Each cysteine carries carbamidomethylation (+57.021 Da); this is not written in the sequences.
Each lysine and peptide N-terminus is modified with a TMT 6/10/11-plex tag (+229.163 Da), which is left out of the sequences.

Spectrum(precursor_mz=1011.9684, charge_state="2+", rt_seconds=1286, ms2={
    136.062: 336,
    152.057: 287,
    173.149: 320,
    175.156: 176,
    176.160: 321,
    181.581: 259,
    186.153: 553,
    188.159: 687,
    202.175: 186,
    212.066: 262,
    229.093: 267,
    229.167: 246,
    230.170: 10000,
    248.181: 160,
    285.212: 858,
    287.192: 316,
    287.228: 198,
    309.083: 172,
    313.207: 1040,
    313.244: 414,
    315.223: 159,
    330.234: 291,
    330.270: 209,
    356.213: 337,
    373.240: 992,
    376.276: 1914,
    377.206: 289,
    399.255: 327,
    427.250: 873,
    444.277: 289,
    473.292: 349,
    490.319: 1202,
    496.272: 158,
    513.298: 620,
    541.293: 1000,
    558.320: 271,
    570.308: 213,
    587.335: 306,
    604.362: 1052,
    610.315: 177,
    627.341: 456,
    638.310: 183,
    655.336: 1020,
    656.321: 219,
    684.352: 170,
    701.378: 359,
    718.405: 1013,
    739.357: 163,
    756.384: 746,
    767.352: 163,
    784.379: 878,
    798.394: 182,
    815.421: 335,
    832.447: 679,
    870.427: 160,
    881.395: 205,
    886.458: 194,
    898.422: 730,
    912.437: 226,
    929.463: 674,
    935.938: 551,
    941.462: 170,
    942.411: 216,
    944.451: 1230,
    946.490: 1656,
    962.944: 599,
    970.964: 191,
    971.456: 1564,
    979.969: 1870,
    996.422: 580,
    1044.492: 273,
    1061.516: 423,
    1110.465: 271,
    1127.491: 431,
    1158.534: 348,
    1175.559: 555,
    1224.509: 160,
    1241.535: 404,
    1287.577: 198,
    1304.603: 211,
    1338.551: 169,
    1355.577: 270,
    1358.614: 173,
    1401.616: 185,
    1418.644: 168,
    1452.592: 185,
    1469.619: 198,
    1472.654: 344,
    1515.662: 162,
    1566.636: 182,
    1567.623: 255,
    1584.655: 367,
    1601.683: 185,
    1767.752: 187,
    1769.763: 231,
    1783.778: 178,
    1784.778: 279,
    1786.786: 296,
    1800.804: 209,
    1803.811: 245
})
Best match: M[+15.9949]NNNENDNNNNNK 99%
Mods: oxidation on M1; Formula: C72[13C]8H129N25[15N]2O32S; Precursor error: -0.2 ppm; Backbone bonds with an ion: 11 of 12; From protein: MATH and LRR domain-containing protein PFE0570w (PFE0570w, Q8I3Z1); Precursor neutral mass: 2021.922 Da
Fragment annotation: y1 at 376.276 | y2 at 490.319 | y3 at 604.362 | y4 at 718.405 | y5 at 832.447 | y6 at 946.490 | y7 at 1061.516 | y8 at 1175.559 | y9 at 1304.603 | y10 at 1418.644 | b1 at 377.206 | y2-17 at 473.292 | y3-17 at 587.335 | y4-17 at 701.378 | y5-17 at 815.421 | y6-17 at 929.463 | y7-17 at 1044.492 | y8-17 at 1158.534 | y9-17 at 1287.577 | y10-17 at 1401.616 | y11-17 at 1515.662 | b2-64 at 427.250 | b3-64 at 541.293 | b4-64 at 655.336 | b5-64 at 784.379 | b6-64 at 898.422 | b8-64 at 1127.491 | b9-64 at 1241.535 | b10-64 at 1355.577 | b11-64 at 1469.619 | precursor-64(2+) at 979.969 | intact tag at 230.170

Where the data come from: Sample species: Plasmodium falciparum 3D7. Recorded for this sample: strain: 3D7 DiCre PP7-HA:loxP; material: schizonts (saponin-lysed parasite pellet); medium: RPMI 1640 with Albumax II in human erythrocytes; extract: SMOAC phosphopeptide enrichment, basic reversed-phase fractionation; tmt channels: vehicle (DMSO) vs rapamycin-induced PP7 disruption, 5 each; fraction: fraction 4. Peptides were produced with trypsin as the protease. Spectra were recorded on Orbitrap Eclipse using HCD fragmentation.